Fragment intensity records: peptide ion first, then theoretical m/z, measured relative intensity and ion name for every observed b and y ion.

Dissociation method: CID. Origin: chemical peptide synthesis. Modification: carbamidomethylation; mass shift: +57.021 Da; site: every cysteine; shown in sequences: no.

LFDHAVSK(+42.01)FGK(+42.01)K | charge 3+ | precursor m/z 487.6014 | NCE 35
147.113  5 y1
159.113  1 y2²⁺
187.624  4 y3²⁺
257.126  1 b4²⁺
261.160  30 b2
292.645  1 b5²⁺
317.218  6 y2
342.179  18 b6²⁺
346.211  21 y5²⁺
374.240  67 y3
376.187  6 b3
389.727  47 y6²⁺
439.261  32 y7²⁺
470.748  100 b8²⁺
474.779  25 y8²⁺
513.246  5 b4
521.308  84 y4
543.309  9 y9²⁺
544.282  26 b9²⁺
572.793  9 b10²⁺
584.283  14 b5
600.822  70 y10²⁺
657.846  13 b11²⁺
674.356  52 y11²⁺
683.351  26 b6
691.414  14 y5
770.383  7 b7
778.446  19 y6
877.514  4 y7
940.489  10 b8

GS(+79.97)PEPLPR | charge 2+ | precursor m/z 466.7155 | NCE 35
175.119  4 y1
225.027  6 b2
272.172  15 y2
306.179  1 y5²⁺
354.706  100 y6²⁺
385.256  4 y3
438.205  7 y7²⁺
451.122  29 b4
482.309  51 y4
611.351  4 y5
661.259  9 b6
708.404  12 y6
758.312  2 b7

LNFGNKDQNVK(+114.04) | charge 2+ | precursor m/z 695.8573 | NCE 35
228.134  6 b2
261.156  71 y1
360.224  25 y2
375.203  7 b3
423.227  2 y6²⁺
432.224  1 b4
459.227  2 b8²⁺
474.267  13 y3
480.249  2 y7²⁺
508.760  1 y8²⁺
516.249  2 b9²⁺
546.267  7 b5
565.783  4 b10²⁺
582.294  70 y9²⁺
602.326  8 y4
639.315  94 y10²⁺
674.362  9 b6
717.353  9 y5
789.389  21 b7
845.448  9 y6
917.448  16 b8
959.490  7 y7
1016.512  18 y8
1031.490  21 b9
1130.559  100 b10
1163.580  9 y9

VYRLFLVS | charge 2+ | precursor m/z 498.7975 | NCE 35
205.118  10 y2
263.139  2 b2
318.202  6 y3
396.742  9 b6²⁺
419.240  7 b3
446.276  100 b7²⁺
465.271  3 y4
532.324  2 b4
578.355  3 y5
679.393  11 b5
734.456  5 y6
792.477  41 b6
891.545  13 b7

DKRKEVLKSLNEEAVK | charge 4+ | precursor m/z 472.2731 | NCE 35
147.113  18 y1
200.619  6 b3²⁺
244.129  6 b2
246.181  6 y2
264.666  18 b4²⁺
317.218  24 y3
329.188  9 b5²⁺
345.177  6 y6²⁺
362.221  3 b9³⁺
377.552  6 y10³⁺
378.722  21 b6²⁺
400.230  18 b3
401.719  6 y7²⁺
410.575  6 y11³⁺
435.264  33 b7²⁺
437.930  9 b11³⁺
445.235  9 y8²⁺
446.261  36 y4
453.589  21 y12³⁺
480.944  9 b12³⁺
496.287  9 y13³⁺
499.311  18 b8²⁺
509.282  27 y9²⁺
523.958  30 b13³⁺
528.325  9 b4
542.827  30 b9²⁺
547.637  100 b14³⁺
548.321  36 y14³⁺
565.824  27 y10²⁺
575.304  61 y5
580.660  30 b15³⁺
591.019  21 y15³⁺
599.369  42 b10²⁺
615.359  36 y11²⁺
656.391  15 b11²⁺
657.368  6 b5
679.880  21 y12²⁺
689.346  33 y6
720.912  9 b12²⁺
756.436  9 b6
785.433  24 b13²⁺
802.430  6 y7
820.952  61 b14²⁺
821.978  91 y14²⁺
869.520  6 b7
889.463  9 y8

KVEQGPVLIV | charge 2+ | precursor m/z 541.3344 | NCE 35
228.171  2 b2
231.170  20 y2
344.254  13 y3
357.213  6 b3
426.253  24 b8²⁺
482.795  100 b9²⁺
485.272  8 b4
597.397  6 y6
725.456  4 y7
738.414  30 b7
851.499  60 b8
854.498  2 y8
964.583  9 b9

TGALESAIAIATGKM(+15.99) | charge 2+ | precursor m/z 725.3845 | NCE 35
230.114  5 b3
294.148  6 y2
343.198  5 b4
351.170  22 y3
410.733  4 y8²⁺
452.217  49 y4
472.240  13 b5
489.768  1 y10²⁺
523.254  100 y5
554.289  3 y11²⁺
559.272  8 b6
610.831  14 y12²⁺
630.309  31 b7
636.339  55 y6
642.862  3 b14²⁺
646.350  8 y13²⁺
674.861  3 y14²⁺
707.376  97 y7
743.393  22 b8
814.430  46 b9
820.460  39 y8
891.497  25 y9
927.515  64 b10
978.529  46 y10
998.552  37 b11
1099.599  21 b12
1107.571  26 y11
1156.621  5 b13
1220.656  6 y12
1284.716  43 b14

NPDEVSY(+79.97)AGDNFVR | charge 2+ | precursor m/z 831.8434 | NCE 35
274.187  4 y2
327.130  7 b3
389.696  40 y7²⁺
421.256  8 y3
456.173  27 b4
511.211  14 y8²⁺
535.299  18 y4
555.241  32 b5
604.261  11 y10²⁺
642.273  10 b6
650.326  13 y5
668.782  13 y11²⁺
707.347  55 y6
726.296  14 y12²⁺
774.822  46 y13²⁺
778.384  100 y7
885.303  13 b7
956.340  28 b8
1013.361  8 b9
1021.414  29 y8
1108.446  95 y9
1128.388  15 b10
1207.514  41 y10
1242.431  4 b11
1336.557  18 y11
1389.500  5 b12
1451.584  7 y12
1488.568  17 b13

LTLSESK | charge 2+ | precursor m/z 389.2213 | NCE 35
215.139  35 b2
234.145  8 y2
282.155  3 y5²⁺
363.187  1 y3
450.219  14 y4
544.298  2 b5
563.304  100 y5
664.351  14 y6

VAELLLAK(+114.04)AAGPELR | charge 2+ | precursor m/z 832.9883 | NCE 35
288.203  11 y2
300.155  1 b3
413.239  4 b4
512.313  1 b9²⁺
513.788  2 y9²⁺
514.298  45 y4
526.324  10 b5
570.330  3 y10²⁺
571.320  100 y5
626.872  4 y11²⁺
639.408  14 b6
642.357  42 y6
683.414  7 y12²⁺
710.445  23 b7
713.394  43 y7
747.936  6 y13²⁺
783.454  3 y14²⁺
952.583  18 b8
955.532  32 y8
1023.620  14 b9
1026.569  32 y9
1094.657  41 b10
1139.653  22 y10
1151.678  21 b11
1252.737  5 y11
1377.774  3 b13
1490.858  5 b14